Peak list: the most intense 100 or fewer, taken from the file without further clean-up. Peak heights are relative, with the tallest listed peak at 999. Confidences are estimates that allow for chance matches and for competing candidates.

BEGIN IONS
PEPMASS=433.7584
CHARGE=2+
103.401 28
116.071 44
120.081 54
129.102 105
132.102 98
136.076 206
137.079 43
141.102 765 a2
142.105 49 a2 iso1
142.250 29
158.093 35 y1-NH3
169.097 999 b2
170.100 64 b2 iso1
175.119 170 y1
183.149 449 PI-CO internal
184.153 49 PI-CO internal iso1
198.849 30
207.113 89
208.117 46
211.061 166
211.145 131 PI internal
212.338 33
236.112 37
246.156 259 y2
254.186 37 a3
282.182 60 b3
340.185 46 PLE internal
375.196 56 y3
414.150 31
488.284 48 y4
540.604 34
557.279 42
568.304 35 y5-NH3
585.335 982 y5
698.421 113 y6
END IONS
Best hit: APIPLEAR
Probability correct: 0.99
Mods: none
Formula: C39H67N11O11
Monoisotopic mass: 865.5022 Da
Error: +0.1 ppm
Matched intensity: 80%
Cleavages seen: 6 of 7
Protein match: Peptidyl-prolyl cis-trans isomerase (ppiA, Q0KCB1)
Protein positions: 97-104
Observed mass: 865.502 Da
Order not shown by the fragments: A1-P2

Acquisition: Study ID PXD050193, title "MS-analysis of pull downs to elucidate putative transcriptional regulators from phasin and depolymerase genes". Species sampled: Cupriavidus necator H16. For digestion, trypsin was used. What were the spectra measured on? Q Exactive HF. Where isotope peaks gave a fragment's charge, it was converted to its singly charged m/z.